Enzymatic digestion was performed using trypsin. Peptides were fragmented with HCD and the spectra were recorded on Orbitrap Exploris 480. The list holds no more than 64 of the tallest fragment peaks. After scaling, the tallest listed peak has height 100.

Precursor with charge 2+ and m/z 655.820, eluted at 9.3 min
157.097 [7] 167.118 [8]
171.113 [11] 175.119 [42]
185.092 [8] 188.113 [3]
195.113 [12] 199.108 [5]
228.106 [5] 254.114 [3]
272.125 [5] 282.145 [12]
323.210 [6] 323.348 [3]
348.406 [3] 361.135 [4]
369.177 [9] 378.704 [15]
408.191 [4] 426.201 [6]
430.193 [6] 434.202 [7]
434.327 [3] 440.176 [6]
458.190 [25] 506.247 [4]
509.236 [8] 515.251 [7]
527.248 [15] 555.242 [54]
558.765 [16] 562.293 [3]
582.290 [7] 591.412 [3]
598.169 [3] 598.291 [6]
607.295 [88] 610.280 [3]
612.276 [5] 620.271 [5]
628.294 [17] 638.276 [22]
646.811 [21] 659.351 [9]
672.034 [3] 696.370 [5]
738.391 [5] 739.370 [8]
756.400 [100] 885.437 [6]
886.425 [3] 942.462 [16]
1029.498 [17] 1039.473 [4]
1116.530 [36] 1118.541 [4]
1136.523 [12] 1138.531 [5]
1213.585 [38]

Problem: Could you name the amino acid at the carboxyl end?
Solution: Arginine (R)

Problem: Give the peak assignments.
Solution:
int. PS-CO 157.10
a2 167.12
y1 175.12
int. PS 185.09
b2 195.11
int. PSS-H2O 254.11
int. PSS 272.13
b3 282.15
int. PPK 323.21
int. SSGE 361.14
b4 369.18
y7++ 378.70
b5-H2O 408.19
b5 426.20
y4 434.20
int. PSSGE 458.19
y10-H2O++ 506.25
y10++ 515.25
a6 527.25
b6 555.24
y11++ 558.77
y5 562.29
int. PPKSGD 582.29
y12-H2O++ 598.29
y12++ 607.30
p-H2O++ 646.81
y6 659.35
y7-H2O 738.39
y7-NH3 739.37
y7 756.40
y8 885.44
y9 942.46
y10 1029.50
y11 1116.53
b12 1136.52
y12 1213.59

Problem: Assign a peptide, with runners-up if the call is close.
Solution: PPSSGEPPKSGDR
Confidence: near certain
Not ruled out: -

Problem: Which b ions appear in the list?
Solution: b2, b3, b4, b5, b6 and b12.

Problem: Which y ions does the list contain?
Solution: y1, y4, y5, y6, y7, y8, y9, y10, y11 and y12.